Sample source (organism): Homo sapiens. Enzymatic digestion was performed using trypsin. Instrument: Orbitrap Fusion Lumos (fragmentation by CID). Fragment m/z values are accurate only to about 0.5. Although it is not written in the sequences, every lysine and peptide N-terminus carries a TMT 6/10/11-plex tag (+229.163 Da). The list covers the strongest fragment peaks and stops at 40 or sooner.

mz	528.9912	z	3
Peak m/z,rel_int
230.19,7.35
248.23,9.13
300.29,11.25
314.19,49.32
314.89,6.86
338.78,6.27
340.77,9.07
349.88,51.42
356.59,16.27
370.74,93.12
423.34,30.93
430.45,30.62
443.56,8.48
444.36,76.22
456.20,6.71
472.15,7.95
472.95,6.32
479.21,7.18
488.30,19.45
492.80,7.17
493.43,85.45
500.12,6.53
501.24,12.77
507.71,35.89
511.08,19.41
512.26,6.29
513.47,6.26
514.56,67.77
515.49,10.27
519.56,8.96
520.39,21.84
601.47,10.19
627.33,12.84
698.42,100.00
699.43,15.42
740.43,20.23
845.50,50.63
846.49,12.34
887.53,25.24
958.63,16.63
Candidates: {"M(+15.99)HLLFPLTLVR": 0.99}
Precursor mass error: +5.9 ppm
Matched intensity: 60%
Bond coverage: 5 of 10
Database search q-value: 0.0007
Protein match: Transmembrane protein 59 (TMEM59, Q9BXS4)
Protein positions: 138-148
Species: Homo sapiens
Marked peaks:
m/z 488.30: y4
m/z 601.47: y5
m/z 698.42: y6
m/z 349.88: y6++
m/z 845.50: y7
m/z 423.34: y7++
m/z 958.63: y8
m/z 627.33: b3
m/z 314.19: b3++
m/z 740.43: b4
m/z 370.74: b4++
m/z 887.53: b5
m/z 444.36: b5++
m/z 492.80: b6++
m/z 340.77: y6-H2O++
m/z 699.43: y6 isotope
m/z 846.49: y7 isotope